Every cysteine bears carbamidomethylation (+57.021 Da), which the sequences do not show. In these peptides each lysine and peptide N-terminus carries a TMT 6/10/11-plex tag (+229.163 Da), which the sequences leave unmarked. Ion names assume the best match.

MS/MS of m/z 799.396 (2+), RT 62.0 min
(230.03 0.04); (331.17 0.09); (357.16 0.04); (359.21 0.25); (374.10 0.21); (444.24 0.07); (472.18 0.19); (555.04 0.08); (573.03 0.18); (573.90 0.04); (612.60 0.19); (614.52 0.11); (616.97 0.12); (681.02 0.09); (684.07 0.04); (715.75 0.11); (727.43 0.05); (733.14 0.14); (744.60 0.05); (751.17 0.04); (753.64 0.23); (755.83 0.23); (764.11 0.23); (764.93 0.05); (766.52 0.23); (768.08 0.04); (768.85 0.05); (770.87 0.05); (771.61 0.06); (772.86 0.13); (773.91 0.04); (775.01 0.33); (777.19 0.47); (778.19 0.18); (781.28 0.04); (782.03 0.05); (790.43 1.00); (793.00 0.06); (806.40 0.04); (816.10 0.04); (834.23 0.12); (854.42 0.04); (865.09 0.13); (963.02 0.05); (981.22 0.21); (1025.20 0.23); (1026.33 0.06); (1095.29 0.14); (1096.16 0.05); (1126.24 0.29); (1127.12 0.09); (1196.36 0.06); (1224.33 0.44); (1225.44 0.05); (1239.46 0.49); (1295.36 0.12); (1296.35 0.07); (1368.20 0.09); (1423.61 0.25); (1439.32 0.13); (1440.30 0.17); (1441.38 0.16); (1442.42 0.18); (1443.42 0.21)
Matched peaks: 374.10 -> y3, 616.97 -> y5, 764.11 -> y6, 865.09 -> y7, 1025.20 -> y8, 1126.24 -> y9, 1239.46 -> y10, 472.18 -> b2, 573.03 -> b3, 733.14 -> b4, 834.23 -> b5, 981.22 -> b6, 1095.29 -> b7, 1224.33 -> b8, 1295.36 -> b9, 555.04 -> b3-H2O, 816.10 -> b5-H2O, 1196.36 -> a8, 790.43 -> prec-H2O++, 573.90 -> b3 isotope, 764.93 -> y6 isotope, 1026.33 -> y8 isotope, 1096.16 -> b7 isotope, 1127.12 -> y9 isotope, 1225.44 -> b8 isotope, 1296.35 -> b9 isotope
Top candidate: ELTCTFNEAQR 99%
Modifications: only the fixed ones; Chemical formula: C64[13C]4H109N18[15N]O23S; Explained intensity: 51%; Bond coverage: 9 of 10; Species: Mus musculus; Stretches of unproven order: Q10-R11

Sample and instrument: organism=Mus musculus. Proteolysis: trypsin. Fragmentation: CID. Low-resolution MS/MS; allow 0.5 m/z on fragment masses.